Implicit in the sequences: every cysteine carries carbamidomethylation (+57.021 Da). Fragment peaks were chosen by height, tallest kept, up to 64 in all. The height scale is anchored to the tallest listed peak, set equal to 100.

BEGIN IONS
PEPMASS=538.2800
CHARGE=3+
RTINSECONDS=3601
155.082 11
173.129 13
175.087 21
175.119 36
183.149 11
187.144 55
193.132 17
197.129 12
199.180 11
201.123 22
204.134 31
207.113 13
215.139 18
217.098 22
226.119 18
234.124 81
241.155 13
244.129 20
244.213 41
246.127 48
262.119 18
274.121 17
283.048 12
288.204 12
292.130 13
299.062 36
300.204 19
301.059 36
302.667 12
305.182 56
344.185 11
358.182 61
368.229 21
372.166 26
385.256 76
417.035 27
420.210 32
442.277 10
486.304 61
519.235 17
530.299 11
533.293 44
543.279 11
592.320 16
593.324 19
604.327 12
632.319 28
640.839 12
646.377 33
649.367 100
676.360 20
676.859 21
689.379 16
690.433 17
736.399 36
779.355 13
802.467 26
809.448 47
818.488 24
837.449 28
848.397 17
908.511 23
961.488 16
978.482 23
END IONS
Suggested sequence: NFAEDKVYLLDTGK [very strong, 99%]
PTMs: none; Chemical formula: C73H113N17O24; Theoretical neutral mass: 1611.8144 Da; Matched intensity: 25%; Backbone bonds with an ion: 9 of 13; From protein: Protein transport protein Sec24, putative (EHI_048310, A0A8U0WPL7); Precursor neutral mass: 1611.818 Da; Residues whose order the peaks leave open: N1-F2, E4-K6, G13-K14
Fragment ions: 234.124 [a2], 305.182 [y3], 809.448 [y7], 533.293 [y5], 646.377 [y6], 420.210 [y4], 204.134 [y2], 908.511 [y8], 676.859 [y12++ M+1], 676.360 [y12++], 262.119 [b2], 640.839 [y11++]
Likely also present: FSHFLM[Oxidation]TSYTPLR/3 at m/z 539.27, with 175.119 [y1], 288.204 [y2], 372.166 [b3], 385.256 [y3], 486.304 [y4], 519.235 [b4], 632.319 [b5], 649.367 [y5], 736.399 [y6], 779.355 [b6], 837.449 [y7]

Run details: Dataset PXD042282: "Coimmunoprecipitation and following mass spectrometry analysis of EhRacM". Sample source (organism): Entamoeba histolytica HM-1:IMSS. Recorded for this sample: strain: HM-1:IMSS; material: trophozoites; genotype: HA-EhRacM overexpression; treatment: DSP crosslinking; medium: BIS medium; extract: anti-HA co-immunoprecipitation eluate. The protease used was trypsin. MS used: Orbitrap Fusion Lumos.